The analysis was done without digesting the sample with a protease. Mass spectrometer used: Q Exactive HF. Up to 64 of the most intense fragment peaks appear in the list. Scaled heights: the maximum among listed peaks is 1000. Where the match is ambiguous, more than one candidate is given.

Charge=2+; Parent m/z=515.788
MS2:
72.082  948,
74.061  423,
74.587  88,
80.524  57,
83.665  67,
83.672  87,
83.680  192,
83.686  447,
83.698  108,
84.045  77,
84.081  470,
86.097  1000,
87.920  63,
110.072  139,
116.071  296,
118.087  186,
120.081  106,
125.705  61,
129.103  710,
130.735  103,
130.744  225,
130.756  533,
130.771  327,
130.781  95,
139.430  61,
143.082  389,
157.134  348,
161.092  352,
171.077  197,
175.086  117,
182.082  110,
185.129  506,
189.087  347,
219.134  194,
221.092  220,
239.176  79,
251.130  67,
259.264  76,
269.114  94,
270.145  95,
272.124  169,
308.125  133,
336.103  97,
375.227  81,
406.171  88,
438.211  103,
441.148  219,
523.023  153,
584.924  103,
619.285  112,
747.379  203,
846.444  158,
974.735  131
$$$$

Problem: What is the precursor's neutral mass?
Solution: Taking the proton mass 1.00728 off the m/z and then multiplying by 2 gives 1029.561 Da.

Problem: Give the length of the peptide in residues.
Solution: Residue count: 9.

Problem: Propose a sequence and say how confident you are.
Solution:
#1 IAVKVNHSY - very high

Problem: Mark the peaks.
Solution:
m/z 72.082: immonium V
m/z 84.081: immonium K-NH3
m/z 86.097: immonium L/I
m/z 110.072: immonium H
m/z 157.134: a2
m/z 182.082: y1
m/z 185.129: b2
m/z 269.114: y2
m/z 406.171: y3
m/z 438.211: internal VNHS
m/z 619.285: y5
m/z 747.379: y6
m/z 846.444: y7

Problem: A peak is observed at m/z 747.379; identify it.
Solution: The peak at m/z 747.379 belongs to y6, i.e. the last 6 residues (KVNHSY), charge 1+.

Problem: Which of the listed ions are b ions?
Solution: b2.

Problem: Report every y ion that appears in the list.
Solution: y1, y2, y3, y5, y6 and y7.